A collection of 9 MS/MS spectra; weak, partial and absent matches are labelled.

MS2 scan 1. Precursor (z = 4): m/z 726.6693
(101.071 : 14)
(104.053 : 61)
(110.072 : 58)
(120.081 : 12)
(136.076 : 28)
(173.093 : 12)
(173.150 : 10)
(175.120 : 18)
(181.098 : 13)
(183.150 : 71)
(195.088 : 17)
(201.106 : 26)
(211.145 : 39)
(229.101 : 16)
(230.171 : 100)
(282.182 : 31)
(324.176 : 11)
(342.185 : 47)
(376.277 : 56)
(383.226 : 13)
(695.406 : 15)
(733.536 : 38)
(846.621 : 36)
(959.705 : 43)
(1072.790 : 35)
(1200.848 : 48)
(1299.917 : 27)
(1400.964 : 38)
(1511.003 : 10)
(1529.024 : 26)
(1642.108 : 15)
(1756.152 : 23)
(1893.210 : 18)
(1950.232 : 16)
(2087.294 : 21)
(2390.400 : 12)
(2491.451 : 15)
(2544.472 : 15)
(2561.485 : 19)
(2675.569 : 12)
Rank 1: MPLATSTDHGHNLQTVQLLIK(+229.16)K(+229.16) - near certain, 99%
Modifications: a TMT 6/10/11-plex tag on K21 and a TMT 6/10/11-plex tag on K22
Identified fragments: 101.071: imm. Q | 104.053: imm. M | 110.072: imm. H | 173.093: internal-AT | 183.150: internal-PL-CO | 195.088: internal-HG | 201.106: a2+ | 211.145: internal-PL | 229.101: b2+ | 230.171: whole tag | 282.182: internal-PLA | 324.176: b3-H2O+ | 342.185: b3+ | 376.277: y1+ | 733.536: y2+ | 846.621: y3+ | 959.705: y4+ | 1072.790: y5+ | 1200.848: y6+ | 1299.917: y7+ | 1400.964: y8+ | 1511.003: y9-H2O+ | 1529.024: y9+ | 1642.108: y10+ | 1756.152: y11+ | 1893.210: y12+ | 1950.232: y13+ | 2087.294: y14+ | 2390.400: y17+ | 2491.451: y18+ | 2544.472: y19-H2O+ | 2675.569: y20+

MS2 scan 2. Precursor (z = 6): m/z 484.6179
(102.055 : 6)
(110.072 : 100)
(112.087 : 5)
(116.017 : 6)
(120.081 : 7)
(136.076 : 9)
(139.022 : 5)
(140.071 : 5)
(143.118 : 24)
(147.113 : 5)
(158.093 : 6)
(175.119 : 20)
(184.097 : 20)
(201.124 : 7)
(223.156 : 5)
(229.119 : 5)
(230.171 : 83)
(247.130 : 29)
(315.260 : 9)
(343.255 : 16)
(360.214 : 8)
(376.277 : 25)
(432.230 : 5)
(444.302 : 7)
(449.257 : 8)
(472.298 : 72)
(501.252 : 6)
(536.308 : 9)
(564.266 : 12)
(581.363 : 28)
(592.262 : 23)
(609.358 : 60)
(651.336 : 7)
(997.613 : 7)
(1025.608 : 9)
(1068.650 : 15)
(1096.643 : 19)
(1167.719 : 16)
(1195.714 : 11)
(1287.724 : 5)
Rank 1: AVANSRPAK(+229.16)AAVHLEGK(+229.16)IEQAQR - toss-up, 60%
Identified fragments: 102.055: imm. E | 110.072: imm. H | 112.087: imm. R-NH3 | 143.118: a2+ | 158.093: y1-NH3+ | 175.119: y1+ | 230.171: whole tag | 1068.650: y15++ | 1167.719: a10+ | 1195.714: b10+ | 1287.724: y9+

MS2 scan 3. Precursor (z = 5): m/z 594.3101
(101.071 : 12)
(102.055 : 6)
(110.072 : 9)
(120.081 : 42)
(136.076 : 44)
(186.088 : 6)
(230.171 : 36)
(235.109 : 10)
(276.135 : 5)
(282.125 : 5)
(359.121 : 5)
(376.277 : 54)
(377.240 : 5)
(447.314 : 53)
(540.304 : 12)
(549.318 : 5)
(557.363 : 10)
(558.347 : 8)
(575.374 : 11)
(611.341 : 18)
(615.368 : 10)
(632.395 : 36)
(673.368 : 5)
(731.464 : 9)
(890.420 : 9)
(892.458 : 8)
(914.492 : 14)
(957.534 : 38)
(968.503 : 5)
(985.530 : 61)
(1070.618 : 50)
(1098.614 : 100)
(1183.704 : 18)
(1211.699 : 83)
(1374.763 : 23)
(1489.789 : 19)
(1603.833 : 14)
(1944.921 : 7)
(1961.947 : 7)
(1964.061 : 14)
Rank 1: (+229.16)-TSRPENAIIYN(+0.98)NNEDFQVGQAK(+229.16) - very likely, 90% / (+229.16)-TSRPENAIIYNN(+0.98)NEDFQVGQAK(+229.16) - long shot, 10%
The peaks do not settle the modification site.
Modifications: a TMT 6/10/11-plex tag on the N-terminus, deamidation on N11 and a TMT 6/10/11-plex tag on K22
Identified fragments under the best match: 101.071: imm. Q | 102.055: imm. E | 120.081: imm. F | 136.076: imm. Y | 186.088: internal-NA | 230.171: whole tag | 276.135: internal-FQ | 359.121: internal-NED | 376.277: y1+ | 447.314: y2+ | 557.363: y3-H2O+ | 558.347: y3-NH3+ | 575.374: y3+ | 615.368: y4-NH3+ | 632.395: y4+ | 731.464: y5+ | 914.492: b6+ | 957.534: a7+ | 968.503: b7-NH3+ | 985.530: b7+ | 1070.618: a8+ | 1098.614: b8+ | 1183.704: a9+ | 1211.699: b9+ | 1374.763: b10+ | 1489.789: b11+ | 1603.833: b12+ | 1944.921: b15-NH3+ | 1961.947: b15+

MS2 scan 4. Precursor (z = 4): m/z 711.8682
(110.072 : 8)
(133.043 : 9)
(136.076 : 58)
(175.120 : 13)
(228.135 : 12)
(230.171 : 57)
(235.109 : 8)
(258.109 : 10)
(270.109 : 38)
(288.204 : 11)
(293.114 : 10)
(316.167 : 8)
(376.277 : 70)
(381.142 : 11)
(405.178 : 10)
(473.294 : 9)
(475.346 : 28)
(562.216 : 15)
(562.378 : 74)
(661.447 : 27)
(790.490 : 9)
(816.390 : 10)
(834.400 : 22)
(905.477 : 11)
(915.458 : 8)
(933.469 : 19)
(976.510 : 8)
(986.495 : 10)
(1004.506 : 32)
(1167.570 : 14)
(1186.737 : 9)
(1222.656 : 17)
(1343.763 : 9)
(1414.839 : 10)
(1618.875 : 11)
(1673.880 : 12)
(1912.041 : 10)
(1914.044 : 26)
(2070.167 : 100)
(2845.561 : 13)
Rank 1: K(+229.16)DGSC(+57.02)GVAYVVQEPGDYEVSVK(+229.16) - very likely, 90% / (+229.16)-KDGSC(+57.02)GVAYVVQEPGDYEVSVK(+229.16) - long shot, 10%
The peaks do not settle the modification site.
Modifications: a TMT 6/10/11-plex tag on K1, carbamidomethylation on C5 and a TMT 6/10/11-plex tag on K22
Identified fragments under the best match: 133.043: imm. C(cam) | 136.076: imm. Y | 228.135: internal-VQ | 230.171: whole tag | 235.109: internal-AY | 258.109: internal-QE | 270.109: internal-PGD | 293.114: internal-YE | 376.277: y1+ | 473.294: b2+ | 475.346: y2+ | 562.216: internal-PGDYE | 562.378: y3+ | 661.447: y4+ | 790.490: y5+ | 816.390: b6-H2O+ | 834.400: b6+ | 905.477: a7+ | 915.458: b7-H2O+ | 933.469: b7+ | 976.510: a8+ | 986.495: b8-H2O+ | 1004.506: b8+ | 1167.570: b9+ | 1222.656: y9+

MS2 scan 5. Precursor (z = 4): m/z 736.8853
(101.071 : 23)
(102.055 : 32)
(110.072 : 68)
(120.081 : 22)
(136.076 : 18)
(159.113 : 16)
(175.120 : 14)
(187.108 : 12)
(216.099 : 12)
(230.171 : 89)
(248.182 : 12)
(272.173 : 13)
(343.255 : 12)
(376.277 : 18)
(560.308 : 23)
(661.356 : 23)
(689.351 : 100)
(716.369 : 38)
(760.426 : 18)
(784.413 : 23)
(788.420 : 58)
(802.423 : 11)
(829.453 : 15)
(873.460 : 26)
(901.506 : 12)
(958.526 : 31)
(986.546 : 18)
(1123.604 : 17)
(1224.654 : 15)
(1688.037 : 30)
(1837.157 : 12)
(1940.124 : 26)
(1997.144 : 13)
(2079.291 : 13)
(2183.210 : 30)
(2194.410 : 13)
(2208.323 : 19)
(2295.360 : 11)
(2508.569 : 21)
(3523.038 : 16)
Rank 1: (+229.16)-LGC(+57.02)EVLGVSVDSQFTHLAW(+15.99)INTPR - likely, 70%
Identified fragments: 101.071: imm. Q | 102.055: imm. E | 110.072: imm. H | 120.081: imm. F | 159.113: internal-VS-CO | 175.120: y1+ | 187.108: internal-VS | 216.099: internal-SQ | 230.171: whole tag | 272.173: y2+ | 343.255: b1+ | 560.308: b3+ | 661.356: a4+ | 689.351: b4+ | 760.426: a5+ | 784.413: y6-H2O+ | 788.420: b5+ | 802.423: y6+ | 873.460: y7+ | 901.506: b6+ | 958.526: b7+ | 986.546: y8+ | 1123.604: y9+ | 1224.654: y10+

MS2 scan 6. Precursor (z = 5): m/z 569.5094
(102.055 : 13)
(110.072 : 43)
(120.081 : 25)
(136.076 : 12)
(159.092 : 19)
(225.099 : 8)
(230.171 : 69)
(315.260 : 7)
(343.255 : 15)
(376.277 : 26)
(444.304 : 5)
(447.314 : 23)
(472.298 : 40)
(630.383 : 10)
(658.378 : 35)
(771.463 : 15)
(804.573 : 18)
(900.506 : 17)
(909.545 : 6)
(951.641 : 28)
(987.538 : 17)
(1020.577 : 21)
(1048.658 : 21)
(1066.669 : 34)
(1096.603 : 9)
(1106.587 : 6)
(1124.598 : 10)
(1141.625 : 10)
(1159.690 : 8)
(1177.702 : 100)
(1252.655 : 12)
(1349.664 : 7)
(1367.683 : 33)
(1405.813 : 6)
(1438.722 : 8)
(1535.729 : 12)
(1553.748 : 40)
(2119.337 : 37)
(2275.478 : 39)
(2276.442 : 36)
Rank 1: (+229.16)-IEWLESHQDADIE(-18.01)DFK(+229.16)AK(+229.16) - likely, 80% / (+229.16)-IEWLESHQDADIED(-18.01)FK(+229.16)AK(+229.16) - long shot, 10%
The peaks do not settle the modification site.
Identified fragments under the best match: 102.055: imm. E | 110.072: imm. H | 120.081: imm. F | 159.092: imm. W | 225.099: internal-SH | 230.171: whole tag | 315.260: a1+ | 343.255: b1+ | 376.277: y1+ | 444.304: a2+ | 447.314: y2+ | 472.298: b2+ | 630.383: a3+ | 658.378: b3+ | 771.463: b4+ | 804.573: y3+ | 900.506: b5+ | 951.641: y4+ | 987.538: b6+ | 1048.658: y5-H2O+ | 1066.669: y5+ | 1096.603: a7+ | 1106.587: b7-H2O+ | 1124.598: b7+ | 1159.690: y6-H2O+ | 1177.702: y6+ | 1252.655: b8+ | 1349.664: b9-H2O+ | 1367.683: b9+ | 1405.813: y8+ | 1438.722: b10+ | 1535.729: b11-H2O+ | 1553.748: b11+

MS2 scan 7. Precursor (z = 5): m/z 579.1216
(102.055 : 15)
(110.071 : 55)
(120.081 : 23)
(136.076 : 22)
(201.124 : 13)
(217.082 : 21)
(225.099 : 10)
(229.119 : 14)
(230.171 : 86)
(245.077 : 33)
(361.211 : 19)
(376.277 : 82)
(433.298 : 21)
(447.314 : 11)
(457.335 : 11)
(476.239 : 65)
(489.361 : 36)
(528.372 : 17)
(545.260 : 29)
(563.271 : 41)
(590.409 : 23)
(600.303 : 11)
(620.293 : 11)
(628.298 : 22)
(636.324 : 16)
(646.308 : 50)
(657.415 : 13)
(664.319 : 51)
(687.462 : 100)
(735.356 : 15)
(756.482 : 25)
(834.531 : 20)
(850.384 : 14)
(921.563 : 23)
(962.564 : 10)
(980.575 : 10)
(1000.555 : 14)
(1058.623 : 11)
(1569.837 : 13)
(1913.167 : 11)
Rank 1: (+229.16)-MDSTAN(+0.98)EVEAVK(+229.16)VHSFPTLK(+229.16) - near certain, 98%
Modifications: a TMT 6/10/11-plex tag on the N-terminus, deamidation on N6, a TMT 6/10/11-plex tag on K12 and a TMT 6/10/11-plex tag on K20
Identified fragments: 102.055: imm. E | 110.071: imm. H | 120.081: imm. F | 201.124: internal-EV-CO | 217.082: internal-N(+0.98)E-CO | 225.099: internal-HS | 229.119: internal-EV | 230.171: whole tag | 245.077: internal-N(+0.98)E | 361.211: b1+ | 376.277: y1+ | 457.335: internal-VK(+229.16) | 476.239: b2+ | 489.361: y2+ | 528.372: internal-AVK(+229.16) | 545.260: b3-H2O+ | 563.271: b3+ | 590.409: y3+ | 636.324: a4+ | 646.308: b4-H2O+ | 657.415: internal-EAVK(+229.16) | 664.319: b4+ | 687.462: y4+ | 735.356: b5+ | 834.531: y5+ | 850.384: b6+ | 921.563: y6+ | 1058.623: y7+ | 1913.167: y13+

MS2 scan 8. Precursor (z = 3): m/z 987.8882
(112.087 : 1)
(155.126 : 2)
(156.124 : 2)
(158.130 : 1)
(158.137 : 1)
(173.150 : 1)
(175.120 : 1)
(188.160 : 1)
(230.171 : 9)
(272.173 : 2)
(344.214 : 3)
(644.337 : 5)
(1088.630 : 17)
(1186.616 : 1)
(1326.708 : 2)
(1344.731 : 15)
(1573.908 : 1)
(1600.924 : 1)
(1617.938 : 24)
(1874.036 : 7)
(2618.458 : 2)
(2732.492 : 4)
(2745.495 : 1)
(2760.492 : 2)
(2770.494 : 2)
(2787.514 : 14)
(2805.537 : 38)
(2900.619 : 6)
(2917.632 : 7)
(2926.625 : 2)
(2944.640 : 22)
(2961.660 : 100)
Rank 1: (+229.16)-NAQK(+229.16)SNQN(+0.98)GK(+229.16)DSK(+229.16)PSSTPR - very likely, 90%
Modifications: a TMT 6/10/11-plex tag on the N-terminus, a TMT 6/10/11-plex tag on K4, deamidation on N8, a TMT 6/10/11-plex tag on K10 and a TMT 6/10/11-plex tag on K13
Identified fragments: 112.087: imm. R-NH3 | 175.120: y1+ | 230.171: whole tag | 272.173: y2+ | 344.214: b1+ | 644.337: y6+ | 1088.630: y8+ | 1344.731: b8+ | 1600.924: y11-NH3+ | 1617.938: y11+ | 1874.036: b11+ | 2618.458: y18+ | 2961.660: p+

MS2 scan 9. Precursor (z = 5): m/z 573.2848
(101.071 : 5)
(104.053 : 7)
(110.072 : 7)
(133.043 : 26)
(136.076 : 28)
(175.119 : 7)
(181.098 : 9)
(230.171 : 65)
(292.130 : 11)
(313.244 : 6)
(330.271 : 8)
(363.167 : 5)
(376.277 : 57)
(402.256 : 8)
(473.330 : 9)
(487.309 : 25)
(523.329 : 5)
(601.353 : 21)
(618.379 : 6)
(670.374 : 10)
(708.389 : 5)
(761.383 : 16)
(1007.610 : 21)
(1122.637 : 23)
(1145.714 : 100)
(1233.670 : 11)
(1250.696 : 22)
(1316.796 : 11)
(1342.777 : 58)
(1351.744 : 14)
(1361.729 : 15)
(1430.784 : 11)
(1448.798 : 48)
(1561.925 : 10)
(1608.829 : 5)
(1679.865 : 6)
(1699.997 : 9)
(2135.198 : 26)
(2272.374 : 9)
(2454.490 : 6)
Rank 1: (+229.16)-KENC(+57.02)MYQAC(+57.02)PTQDC(+57.02)NK(+229.16)K(+229.16) - toss-up, 60% / K(+229.16)ENC(+57.02)MYQAC(+57.02)PTQDC(+57.02)NK(+229.16)K(+229.16) - long shot, 35%
The peaks do not settle the modification site.
Identified fragments under the best match: 101.071: imm. Q | 104.053: imm. M | 133.043: imm. C(cam) | 136.076: imm. Y | 230.171: whole tag | 292.130: internal-YQ | 330.271: a1+ | 363.167: internal-YQA | 376.277: y1+ | 487.309: b2+ | 601.353: b3+ | 761.383: b4+ | 1007.610: y4+ | 1122.637: y5+ | 1233.670: y6-NH3+ | 1250.696: y6+ | 1351.744: y7+ | 1430.784: y8-H2O+ | 1448.798: y8+ | 1608.829: y9+ | 1679.865: y10+

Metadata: Sample from Homo sapiens. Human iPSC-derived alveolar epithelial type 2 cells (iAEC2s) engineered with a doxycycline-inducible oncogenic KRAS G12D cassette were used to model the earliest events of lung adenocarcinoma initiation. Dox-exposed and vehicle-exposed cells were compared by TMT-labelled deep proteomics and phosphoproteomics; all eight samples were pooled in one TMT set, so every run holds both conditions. The protease used was trypsin. Data were collected on Q Exactive HF-X. The peak lists were processed by MaxQuant, which moves fragments of known charge to their 1+ m/z.